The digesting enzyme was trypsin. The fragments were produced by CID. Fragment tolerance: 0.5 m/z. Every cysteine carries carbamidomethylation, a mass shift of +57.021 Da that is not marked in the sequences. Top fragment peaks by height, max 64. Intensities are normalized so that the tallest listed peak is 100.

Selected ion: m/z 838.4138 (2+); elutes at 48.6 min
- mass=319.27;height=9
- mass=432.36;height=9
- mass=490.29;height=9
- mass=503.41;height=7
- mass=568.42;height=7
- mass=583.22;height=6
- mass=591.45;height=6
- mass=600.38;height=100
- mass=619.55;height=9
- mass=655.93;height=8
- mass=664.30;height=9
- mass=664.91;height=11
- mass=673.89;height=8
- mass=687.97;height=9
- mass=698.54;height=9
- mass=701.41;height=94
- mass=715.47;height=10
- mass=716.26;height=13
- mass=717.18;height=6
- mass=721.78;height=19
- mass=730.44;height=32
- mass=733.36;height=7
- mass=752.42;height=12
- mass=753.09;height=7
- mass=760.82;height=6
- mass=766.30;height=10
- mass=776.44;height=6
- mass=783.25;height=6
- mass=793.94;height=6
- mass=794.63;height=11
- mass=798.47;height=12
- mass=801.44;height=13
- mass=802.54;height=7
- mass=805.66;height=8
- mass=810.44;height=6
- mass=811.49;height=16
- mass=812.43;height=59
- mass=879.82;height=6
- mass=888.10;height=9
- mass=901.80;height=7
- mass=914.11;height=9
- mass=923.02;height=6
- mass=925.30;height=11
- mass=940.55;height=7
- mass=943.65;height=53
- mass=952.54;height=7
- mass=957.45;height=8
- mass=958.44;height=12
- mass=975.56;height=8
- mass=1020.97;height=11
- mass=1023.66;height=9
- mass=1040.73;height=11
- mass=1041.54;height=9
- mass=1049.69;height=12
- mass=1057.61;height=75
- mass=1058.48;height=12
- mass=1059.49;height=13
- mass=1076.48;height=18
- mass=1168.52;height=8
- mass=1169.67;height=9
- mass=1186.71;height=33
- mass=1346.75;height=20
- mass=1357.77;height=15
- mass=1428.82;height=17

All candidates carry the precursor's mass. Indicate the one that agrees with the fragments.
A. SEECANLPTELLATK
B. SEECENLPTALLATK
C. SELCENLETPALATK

C, that is, SELCENLETPALATK.

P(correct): 99%
Fragment annotation:
600.38: y6
701.41: y7
1057.61: y10
943.65: y9
1186.71: y11
730.44: y13²⁺
1346.75: y12
1076.48: b9
1428.82: b13
1357.77: b12
1059.49: b9-NH3
716.26: b6-NH3
958.44: b8-NH3
664.91: y12-H2O²⁺
715.47: b6-H2O
432.36: y4
1169.67: y11-NH3
319.27: y3
490.29: b4
673.89: y12²⁺
975.56: b8
957.45: b8-H2O
503.41: y5
733.36: b6
717.18: b6-NH3 13C
591.45: a5